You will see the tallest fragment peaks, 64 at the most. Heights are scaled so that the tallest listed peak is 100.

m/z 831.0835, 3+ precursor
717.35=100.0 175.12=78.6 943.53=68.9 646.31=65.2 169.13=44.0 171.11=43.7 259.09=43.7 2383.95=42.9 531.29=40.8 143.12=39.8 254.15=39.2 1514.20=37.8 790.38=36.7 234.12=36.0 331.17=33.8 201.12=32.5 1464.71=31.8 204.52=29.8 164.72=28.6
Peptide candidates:
#1 EEFDTELGPVVANFLLADEINR, 0.90
Modified residues: none; Share of listed intensity explained: 55%; Taxon: Mycobacterium tuberculosis; Neutral mass: 2490.229 Da; Order not fixed by the main ion series: F3-F14, E19-N21
Matched peaks: int LG-CO (143.12) | int LG (171.11) | y1 (175.12) | b2 (259.09) | y4 (531.29) | y5 (646.31) | y6 (717.35) | y8 (943.53)

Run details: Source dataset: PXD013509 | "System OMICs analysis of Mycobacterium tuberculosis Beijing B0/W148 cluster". Sample origin: Mycobacterium tuberculosis. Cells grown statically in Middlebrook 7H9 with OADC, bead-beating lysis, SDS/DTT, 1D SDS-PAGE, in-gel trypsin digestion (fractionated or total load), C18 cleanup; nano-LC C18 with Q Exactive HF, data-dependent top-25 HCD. The sample: material: cells; medium: Middlebrook 7H9 with OADC; extract: whole-cell lysate, in-gel trypsin digest. The protease here was trypsin.